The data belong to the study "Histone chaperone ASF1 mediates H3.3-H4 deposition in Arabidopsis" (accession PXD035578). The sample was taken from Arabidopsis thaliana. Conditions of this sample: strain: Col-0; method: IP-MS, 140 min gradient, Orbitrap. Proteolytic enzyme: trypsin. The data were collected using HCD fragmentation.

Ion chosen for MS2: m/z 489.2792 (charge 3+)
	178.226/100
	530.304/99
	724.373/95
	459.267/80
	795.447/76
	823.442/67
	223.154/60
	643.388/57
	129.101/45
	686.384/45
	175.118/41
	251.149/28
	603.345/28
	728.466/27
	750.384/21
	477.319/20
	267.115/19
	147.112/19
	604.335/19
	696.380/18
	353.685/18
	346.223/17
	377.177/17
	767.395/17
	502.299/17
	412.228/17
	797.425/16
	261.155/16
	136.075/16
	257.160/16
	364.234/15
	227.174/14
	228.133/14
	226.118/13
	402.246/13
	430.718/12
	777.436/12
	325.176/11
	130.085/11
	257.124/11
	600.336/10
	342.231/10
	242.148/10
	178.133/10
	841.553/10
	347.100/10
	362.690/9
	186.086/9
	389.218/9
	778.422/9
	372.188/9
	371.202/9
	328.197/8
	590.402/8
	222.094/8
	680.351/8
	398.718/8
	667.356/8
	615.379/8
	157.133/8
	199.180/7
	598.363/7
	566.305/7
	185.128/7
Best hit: RPASPGTGVIAGGAVR (prob. 99%)
Modified residues: none | Monoisotopic mass: 1464.8161 Da | Error: -0.2 ppm | Backbone bonds with an ion: 9 of 15 | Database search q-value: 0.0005 | Specificity: one end was not made by the enzyme | Order not fixed by the main ion series: R1-S4, P5-G6, G13-V15
Annotated peaks:
	178.226/100 [unknown]
	530.304/99 [y6]
	724.373/95 [b8]
	459.267/80 [y5]
	795.447/76 [a9]
	823.442/67 [b9]
	223.154/60 [unknown]
	643.388/57 [y7]
	129.101/45 [unknown]
	686.384/45 [unknown]
	175.118/41 [y1]
	251.149/28 [unknown]
	603.345/28 [unknown]
	728.466/27 [unknown]
	750.384/21 [unknown]
	477.319/20 [unknown]
	267.115/19 [unknown]
	147.112/19 [unknown]
	604.335/19 [unknown]
	696.380/18 [a8]
	353.685/18 [b8-H2O 2+]
	346.223/17 [unknown]
	377.177/17 [unknown]
	767.395/17 [unknown]
	502.299/17 [unknown]
	412.228/17 [b4]
	797.425/16 [unknown]
	261.155/16 [unknown]
	136.075/16 [unknown]
	257.160/16 [y2-NH3]
	364.234/15 [unknown]
	227.174/14 [unknown]
	228.133/14 [int GAV]
	226.118/13 [unknown]
	402.246/13 [y4]
	430.718/12 [unknown]
	777.436/12 [unknown]
	325.176/11 [b7-H2O 2+]
	130.085/11 [unknown]
	257.124/11 [int AGGA]
	600.336/10 [unknown]
	342.231/10 [unknown]
	242.148/10 [int IAG]
	178.133/10 [unknown]
	841.553/10 [unknown]
	347.100/10 [unknown]
	362.690/9 [b8 2+]
	186.086/9 [int AGG]
	389.218/9 [unknown]
	778.422/9 [unknown]
	372.188/9 [unknown]
	371.202/9 [unknown]
	328.197/8 [y3-NH3]
	590.402/8 [unknown]
	222.094/8 [unknown]
	680.351/8 [unknown]
	398.718/8 [unknown]
	667.356/8 [b7]
	615.379/8 [unknown]
	157.133/8 [unknown]
	199.180/7 [unknown]
	598.363/7 [unknown]
	566.305/7 [b6]
	185.128/7 [unknown]